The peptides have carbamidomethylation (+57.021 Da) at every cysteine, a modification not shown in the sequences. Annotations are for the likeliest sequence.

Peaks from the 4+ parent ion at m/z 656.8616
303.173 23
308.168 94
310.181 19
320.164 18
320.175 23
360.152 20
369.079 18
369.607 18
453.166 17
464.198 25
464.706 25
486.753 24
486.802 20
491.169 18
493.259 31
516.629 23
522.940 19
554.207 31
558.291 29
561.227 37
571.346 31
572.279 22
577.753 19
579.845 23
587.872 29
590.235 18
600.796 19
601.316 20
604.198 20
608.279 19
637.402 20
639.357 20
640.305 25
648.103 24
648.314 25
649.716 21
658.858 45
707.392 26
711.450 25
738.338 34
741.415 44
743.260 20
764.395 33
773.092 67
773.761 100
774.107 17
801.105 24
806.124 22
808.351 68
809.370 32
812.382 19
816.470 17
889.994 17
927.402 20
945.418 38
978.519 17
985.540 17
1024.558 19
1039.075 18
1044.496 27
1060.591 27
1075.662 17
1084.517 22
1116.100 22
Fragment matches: 493.259 = y5 | 608.279 = y6 | 808.351 = y8 | 945.418 = y9 | 1044.496 = y10 | 572.279 = y11²⁺ | 889.994 = y17²⁺ | 773.092 = y22³⁺ | 806.124 = y23³⁺ | 308.168 = b3 | 310.181 = b6²⁺ | 927.402 = y9-H2O | 464.706 = y9-NH3²⁺ | 453.166 = internal-HAED
Top candidate: AHVPTLQVLRPGLVVVHAEDGTTSK
Reliability: probable
PTMs: none
Formula: C116H194N34O35
Matched intensity: 28%
Bonds covered: 10 of 24
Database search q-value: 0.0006
Neutral mass: 2623.417 Da

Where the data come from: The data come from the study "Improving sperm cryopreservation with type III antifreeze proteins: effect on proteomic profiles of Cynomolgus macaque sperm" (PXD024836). Sample details: organism: Macaca fascicularis; material: sperm. For digestion, trypsin was used. Acquisition was done on timsTOF Pro.